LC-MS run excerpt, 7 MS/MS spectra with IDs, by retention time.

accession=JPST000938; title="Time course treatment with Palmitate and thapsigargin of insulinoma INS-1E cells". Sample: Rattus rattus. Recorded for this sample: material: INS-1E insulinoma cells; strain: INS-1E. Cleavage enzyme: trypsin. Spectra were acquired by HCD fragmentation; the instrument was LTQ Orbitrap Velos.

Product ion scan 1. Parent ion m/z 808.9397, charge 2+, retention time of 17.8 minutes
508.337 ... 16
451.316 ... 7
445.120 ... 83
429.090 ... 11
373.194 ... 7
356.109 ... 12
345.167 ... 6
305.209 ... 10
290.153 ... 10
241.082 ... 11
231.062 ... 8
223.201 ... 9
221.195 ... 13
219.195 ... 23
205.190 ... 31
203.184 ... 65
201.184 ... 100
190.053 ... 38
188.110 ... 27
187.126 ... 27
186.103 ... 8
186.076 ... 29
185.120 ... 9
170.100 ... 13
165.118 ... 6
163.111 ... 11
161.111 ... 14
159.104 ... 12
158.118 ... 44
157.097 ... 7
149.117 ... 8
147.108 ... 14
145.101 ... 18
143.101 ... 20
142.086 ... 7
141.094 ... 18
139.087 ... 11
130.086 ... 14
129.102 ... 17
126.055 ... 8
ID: (ac)-M(ox)DDK(itraq8)ASVGK(itraq8) 90%
Elemental formula: C54[13C]14H117N17[15N]2O23S | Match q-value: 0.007
Interpreted peaks:
508.337 ... 16 <y2>
451.316 ... 7 <y1>
445.120 ... 83 <?>
429.090 ... 11 <?>
373.194 ... 7 <?>
356.109 ... 12 <b3-CH4SO>
345.167 ... 6 <?>
305.209 ... 10 <intact tag>
290.153 ... 10 <?>
241.082 ... 11 <b2-CH4SO>
231.062 ... 8 <?>
223.201 ... 9 <?>
221.195 ... 13 <?>
219.195 ... 23 <?>
205.190 ... 31 <?>
203.184 ... 65 <?>
201.184 ... 100 <?>
190.053 ... 38 <b1>
188.110 ... 27 <?>
187.126 ... 27 <?>
186.103 ... 8 <?>
186.076 ... 29 <?>
185.120 ... 9 <?>
170.100 ... 13 <?>
165.118 ... 6 <?>
163.111 ... 11 <?>
161.111 ... 14 <?>
159.104 ... 12 <?>
158.118 ... 44 <?>
157.097 ... 7 <?>
149.117 ... 8 <?>
147.108 ... 14 <?>
145.101 ... 18 <?>
143.101 ... 20 <?>
142.086 ... 7 <?>
141.094 ... 18 <?>
139.087 ... 11 <?>
130.086 ... 14 <?>
129.102 ... 17 <?>
126.055 ... 8 <?>

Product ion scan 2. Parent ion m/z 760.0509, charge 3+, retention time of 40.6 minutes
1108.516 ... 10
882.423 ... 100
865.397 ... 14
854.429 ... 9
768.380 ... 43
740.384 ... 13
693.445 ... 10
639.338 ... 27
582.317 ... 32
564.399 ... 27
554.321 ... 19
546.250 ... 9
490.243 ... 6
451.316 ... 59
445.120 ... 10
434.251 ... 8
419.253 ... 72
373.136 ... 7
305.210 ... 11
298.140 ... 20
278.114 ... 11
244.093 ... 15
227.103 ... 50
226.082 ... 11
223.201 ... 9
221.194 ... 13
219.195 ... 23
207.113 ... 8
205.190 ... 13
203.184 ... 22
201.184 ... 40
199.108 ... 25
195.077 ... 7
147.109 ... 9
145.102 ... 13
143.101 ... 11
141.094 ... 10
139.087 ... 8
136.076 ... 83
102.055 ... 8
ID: (itraq8)-NYGENPEAYNEELK(itraq8) 99%
Elemental formula: C86[13C]14H152N24[15N]2O34 | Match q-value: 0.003
Interpreted peaks:
1108.516 ... 10 <b7>
882.423 ... 100 <b5>
865.397 ... 14 <b5-NH3>
854.429 ... 9 <a5>
768.380 ... 43 <b4>
740.384 ... 13 <a4>
693.445 ... 10 <y3>
639.338 ... 27 <b3>
582.317 ... 32 <b2>
564.399 ... 27 <y2>
554.321 ... 19 <a2>
546.250 ... 9 <?>
490.243 ... 6 <?>
451.316 ... 59 <y1>
445.120 ... 10 <?>
434.251 ... 8 <?>
419.253 ... 72 <b1>
373.136 ... 7 <internal NEE>
305.210 ... 11 <intact tag>
298.140 ... 20 <internal PEA>
278.114 ... 11 <internal YN>
244.093 ... 15 <internal EN>
227.103 ... 50 <internal PE>
226.082 ... 11 <internal EN-H2O>
223.201 ... 9 <?>
221.194 ... 13 <?>
219.195 ... 23 <?>
207.113 ... 8 <?>
205.190 ... 13 <?>
203.184 ... 22 <?>
201.184 ... 40 <?>
199.108 ... 25 <internal PE-CO>
195.077 ... 7 <?>
147.109 ... 9 <?>
145.102 ... 13 <?>
143.101 ... 11 <?>
141.094 ... 10 <?>
139.087 ... 8 <?>
136.076 ... 83 <imm Y>
102.055 ... 8 <imm E>

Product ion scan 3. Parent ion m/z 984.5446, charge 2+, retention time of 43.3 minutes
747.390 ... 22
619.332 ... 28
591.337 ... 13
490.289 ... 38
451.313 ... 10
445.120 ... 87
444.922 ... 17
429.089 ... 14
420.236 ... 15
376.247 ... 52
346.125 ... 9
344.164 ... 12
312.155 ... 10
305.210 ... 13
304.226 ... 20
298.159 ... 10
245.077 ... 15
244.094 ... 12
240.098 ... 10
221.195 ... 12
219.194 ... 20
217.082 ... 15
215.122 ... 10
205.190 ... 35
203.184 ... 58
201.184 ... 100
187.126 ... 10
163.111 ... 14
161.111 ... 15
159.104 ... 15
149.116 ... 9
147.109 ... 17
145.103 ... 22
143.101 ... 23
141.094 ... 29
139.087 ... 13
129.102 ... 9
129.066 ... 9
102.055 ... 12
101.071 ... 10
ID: (itraq8)-ANEQLTDELAQK(itraq8) 90%
Elemental formula: C70[13C]14H142N22[15N]2O29 | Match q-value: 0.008
Interpreted peaks:
747.390 ... 22 <b4>
619.332 ... 28 <b3>
591.337 ... 13 <a3>
490.289 ... 38 <b2>
451.313 ... 10 <y1>
445.120 ... 87 <?>
444.922 ... 17 <?>
429.089 ... 14 <?>
420.236 ... 15 <?>
376.247 ... 52 <b1>
346.125 ... 9 <?>
344.164 ... 12 <?>
312.155 ... 10 <?>
305.210 ... 13 <intact tag>
304.226 ... 20 <?>
298.159 ... 10 <?>
245.077 ... 15 <?>
244.094 ... 12 <?>
240.098 ... 10 <?>
221.195 ... 12 <?>
219.194 ... 20 <?>
217.082 ... 15 <?>
215.122 ... 10 <?>
205.190 ... 35 <?>
203.184 ... 58 <?>
201.184 ... 100 <?>
187.126 ... 10 <?>
163.111 ... 14 <?>
161.111 ... 15 <?>
159.104 ... 15 <?>
149.116 ... 9 <?>
147.109 ... 17 <?>
145.103 ... 22 <?>
143.101 ... 23 <?>
141.094 ... 29 <?>
139.087 ... 13 <?>
129.102 ... 9 <?>
129.066 ... 9 <?>
102.055 ... 12 <imm E>
101.071 ... 10 <imm Q>

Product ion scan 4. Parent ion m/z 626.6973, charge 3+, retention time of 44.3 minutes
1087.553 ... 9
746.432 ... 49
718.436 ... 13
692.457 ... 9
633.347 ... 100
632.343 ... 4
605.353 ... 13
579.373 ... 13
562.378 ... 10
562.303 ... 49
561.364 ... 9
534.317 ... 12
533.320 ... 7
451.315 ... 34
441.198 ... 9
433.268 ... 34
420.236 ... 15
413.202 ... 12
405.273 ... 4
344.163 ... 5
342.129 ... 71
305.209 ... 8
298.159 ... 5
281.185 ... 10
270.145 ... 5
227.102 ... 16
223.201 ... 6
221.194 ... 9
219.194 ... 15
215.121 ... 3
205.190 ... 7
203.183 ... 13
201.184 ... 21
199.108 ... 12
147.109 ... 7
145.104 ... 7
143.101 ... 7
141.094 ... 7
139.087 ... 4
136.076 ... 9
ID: (itraq8)-QEAIPEDVIQK(itraq8) 99%
Elemental formula: C69[13C]14H140N20[15N]2O26 | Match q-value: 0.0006
Interpreted peaks:
1087.553 ... 9 <b7>
746.432 ... 49 <b4>
718.436 ... 13 <a4>
692.457 ... 9 <y3>
633.347 ... 100 <b3>
632.343 ... 4 <?>
605.353 ... 13 <a3>
579.373 ... 13 <y2>
562.378 ... 10 <?>
562.303 ... 49 <?>
561.364 ... 9 <y2-H2O>
534.317 ... 12 <a2>
533.320 ... 7 <?>
451.315 ... 34 <y1>
441.198 ... 9 <internal PEDV>
433.268 ... 34 <b1>
420.236 ... 15 <?>
413.202 ... 12 <?>
405.273 ... 4 <a1>
344.163 ... 5 <?>
342.129 ... 71 <internal PED>
305.209 ... 8 <intact tag>
298.159 ... 5 <?>
281.185 ... 10 <?>
270.145 ... 5 <?>
227.102 ... 16 <internal PE>
223.201 ... 6 <?>
221.194 ... 9 <?>
219.194 ... 15 <?>
215.121 ... 3 <?>
205.190 ... 7 <?>
203.183 ... 13 <?>
201.184 ... 21 <?>
199.108 ... 12 <internal PE-CO>
147.109 ... 7 <?>
145.104 ... 7 <?>
143.101 ... 7 <?>
141.094 ... 7 <?>
139.087 ... 4 <?>
136.076 ... 9 <?>

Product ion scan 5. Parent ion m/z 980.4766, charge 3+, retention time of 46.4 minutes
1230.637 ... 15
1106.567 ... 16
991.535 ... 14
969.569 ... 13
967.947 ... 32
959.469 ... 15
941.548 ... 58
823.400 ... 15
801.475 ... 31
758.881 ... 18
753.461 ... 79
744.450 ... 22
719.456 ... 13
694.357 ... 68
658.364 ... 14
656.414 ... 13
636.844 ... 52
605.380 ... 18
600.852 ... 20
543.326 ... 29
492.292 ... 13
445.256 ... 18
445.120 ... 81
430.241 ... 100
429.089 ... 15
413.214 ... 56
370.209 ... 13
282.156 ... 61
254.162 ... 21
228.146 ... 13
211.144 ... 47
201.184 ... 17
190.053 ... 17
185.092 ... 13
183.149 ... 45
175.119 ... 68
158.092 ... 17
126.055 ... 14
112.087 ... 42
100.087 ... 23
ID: (ac)-M(ox)RPLLRGPAGNDDEESSDSTPLLPSAR 90%
Elemental formula: C121H199N37O46S | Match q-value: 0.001
Interpreted peaks:
1230.637 ... 15 <y12>
1106.567 ... 16 <?>
991.535 ... 14 <?>
969.569 ... 13 <?>
967.947 ... 32 <?>
959.469 ... 15 <?>
941.548 ... 58 <y9>
823.400 ... 15 <?>
801.475 ... 31 <?>
758.881 ... 18 <?>
753.461 ... 79 <y7>
744.450 ... 22 <?>
719.456 ... 13 <?>
694.357 ... 68 <?>
658.364 ... 14 <?>
656.414 ... 13 <y6>
636.844 ... 52 <?>
605.380 ... 18 <b5-CH4SO>
600.852 ... 20 <?>
543.326 ... 29 <y5>
492.292 ... 13 <b4-CH4SO>
445.256 ... 18 <?>
445.120 ... 81 <?>
430.241 ... 100 <y4>
429.089 ... 15 <?>
413.214 ... 56 <y4-NH3>
370.209 ... 13 <?>
282.156 ... 61 <b2-CH4SO>
254.162 ... 21 <?>
228.146 ... 13 <y2-H2O>
211.144 ... 47 <?>
201.184 ... 17 <?>
190.053 ... 17 <b1>
185.092 ... 13 <?>
183.149 ... 45 <?>
175.119 ... 68 <y1>
158.092 ... 17 <y1-NH3>
126.055 ... 14 <?>
112.087 ... 42 <imm R-NH3>
100.087 ... 23 <?>

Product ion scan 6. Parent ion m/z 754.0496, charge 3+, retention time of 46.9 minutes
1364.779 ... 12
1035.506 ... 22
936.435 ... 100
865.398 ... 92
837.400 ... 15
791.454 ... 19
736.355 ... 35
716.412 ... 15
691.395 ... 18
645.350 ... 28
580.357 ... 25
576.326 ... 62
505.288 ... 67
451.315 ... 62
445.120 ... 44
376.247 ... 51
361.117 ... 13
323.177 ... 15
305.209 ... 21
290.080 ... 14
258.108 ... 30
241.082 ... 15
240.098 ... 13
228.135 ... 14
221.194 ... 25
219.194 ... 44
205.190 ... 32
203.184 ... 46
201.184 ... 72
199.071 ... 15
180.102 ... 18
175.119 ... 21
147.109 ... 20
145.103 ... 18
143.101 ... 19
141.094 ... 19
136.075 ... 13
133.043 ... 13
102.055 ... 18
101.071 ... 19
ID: (itraq8)-AEAC(cam)EAVQEIM(ox)QEK(itraq8) 99%
Elemental formula: C80[13C]14H158N24[15N]2O33S2 | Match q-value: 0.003
Interpreted peaks:
1364.779 ... 12 <?>
1035.506 ... 22 <b7>
936.435 ... 100 <b6>
865.398 ... 92 <b5>
837.400 ... 15 <a5>
791.454 ... 19 <y4-CH4SO>
736.355 ... 35 <b4>
716.412 ... 15 <?>
691.395 ... 18 <?>
645.350 ... 28 <?>
580.357 ... 25 <y2>
576.326 ... 62 <b3>
505.288 ... 67 <b2>
451.315 ... 62 <y1>
445.120 ... 44 <?>
376.247 ... 51 <b1>
361.117 ... 13 <internal EAC(cam)>
323.177 ... 15 <?>
305.209 ... 21 <intact tag>
290.080 ... 14 <internal C(cam)E>
258.108 ... 30 <internal QE>
241.082 ... 15 <?>
240.098 ... 13 <internal QE-H2O>
228.135 ... 14 <internal VQ>
221.194 ... 25 <?>
219.194 ... 44 <?>
205.190 ... 32 <?>
203.184 ... 46 <?>
201.184 ... 72 <?>
199.071 ... 15 <?>
180.102 ... 18 <?>
175.119 ... 21 <?>
147.109 ... 20 <?>
145.103 ... 18 <?>
143.101 ... 19 <?>
141.094 ... 19 <?>
136.075 ... 13 <?>
133.043 ... 13 <imm C(cam)>
102.055 ... 18 <imm E>
101.071 ... 19 <imm Q>

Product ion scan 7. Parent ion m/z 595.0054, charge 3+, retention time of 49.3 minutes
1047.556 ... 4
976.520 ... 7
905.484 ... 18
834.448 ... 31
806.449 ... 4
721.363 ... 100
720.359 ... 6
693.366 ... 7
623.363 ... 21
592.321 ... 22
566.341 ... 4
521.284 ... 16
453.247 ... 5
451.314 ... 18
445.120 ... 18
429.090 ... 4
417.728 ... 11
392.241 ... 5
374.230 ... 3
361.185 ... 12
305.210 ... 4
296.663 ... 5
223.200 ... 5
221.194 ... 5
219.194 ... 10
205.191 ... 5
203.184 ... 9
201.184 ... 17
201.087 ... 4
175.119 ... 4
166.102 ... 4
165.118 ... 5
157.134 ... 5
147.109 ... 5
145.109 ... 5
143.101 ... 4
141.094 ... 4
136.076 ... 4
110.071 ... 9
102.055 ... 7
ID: (itraq8)-SEAELAAALGDK(itraq8) 99%
Elemental formula: C63[13C]14H131N19[15N]2O26 | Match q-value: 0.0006
Interpreted peaks:
1047.556 ... 4 <b8>
976.520 ... 7 <b7>
905.484 ... 18 <b6>
834.448 ... 31 <b5>
806.449 ... 4 <a5>
721.363 ... 100 <b4>
720.359 ... 6 <?>
693.366 ... 7 <a4>
623.363 ... 21 <y3>
592.321 ... 22 <b3>
566.341 ... 4 <y2>
521.284 ... 16 <b2>
453.247 ... 5 <?>
451.314 ... 18 <y1>
445.120 ... 18 <?>
429.090 ... 4 <?>
417.728 ... 11 <?>
392.241 ... 5 <b1>
374.230 ... 3 <?>
361.185 ... 12 <?>
305.210 ... 4 <intact tag>
296.663 ... 5 <?>
223.200 ... 5 <?>
221.194 ... 5 <?>
219.194 ... 10 <?>
205.191 ... 5 <?>
203.184 ... 9 <?>
201.184 ... 17 <?>
201.087 ... 4 <internal EA>
175.119 ... 4 <?>
166.102 ... 4 <?>
165.118 ... 5 <?>
157.134 ... 5 <?>
147.109 ... 5 <?>
145.109 ... 5 <?>
143.101 ... 4 <?>
141.094 ... 4 <?>
136.076 ... 4 <?>
110.071 ... 9 <?>
102.055 ... 7 <imm E>